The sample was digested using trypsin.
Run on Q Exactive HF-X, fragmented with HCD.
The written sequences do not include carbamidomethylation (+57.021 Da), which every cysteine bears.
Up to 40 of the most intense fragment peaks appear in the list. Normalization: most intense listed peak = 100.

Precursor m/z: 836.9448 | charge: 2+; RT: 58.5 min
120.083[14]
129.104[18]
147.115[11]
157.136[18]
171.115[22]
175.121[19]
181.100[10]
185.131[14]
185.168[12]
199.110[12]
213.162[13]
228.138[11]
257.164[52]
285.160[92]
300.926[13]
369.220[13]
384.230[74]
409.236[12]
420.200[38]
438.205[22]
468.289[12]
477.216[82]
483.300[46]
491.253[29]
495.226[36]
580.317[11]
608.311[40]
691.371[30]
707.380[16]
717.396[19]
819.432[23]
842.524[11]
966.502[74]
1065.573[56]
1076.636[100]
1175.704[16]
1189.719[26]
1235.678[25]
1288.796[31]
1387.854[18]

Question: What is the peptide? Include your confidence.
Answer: [-17.0265]-QGAPTGLVFQSIAGSEK
Confidence: 99%

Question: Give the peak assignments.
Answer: 120.083 is immonium F, 129.104 is y1-18, 147.115 is y1, 157.136 is int(IA-28), 171.115 is int(GL), 181.100 is int(PT-18), 185.131 is int(IA), 185.168 is int(LV-28), 199.110 is int(PT), 213.162 is int(LV), 369.220 is int(PTGL), 438.205 is b5, 468.289 is int(PTGLV), 477.216 is b6-18, 491.253 is y5, 495.226 is b6, 580.317 is a7, 608.311 is b7, 691.371 is y7, 707.380 is b8, 717.396 is y14^2+, 819.432 is y8, 966.502 is y9, 1065.573 is y10, 1235.678 is y12

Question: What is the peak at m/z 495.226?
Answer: Ion: b6. m/z: 495.226. Corresponds to the first 6 residues (QGAPTG), charge 1+.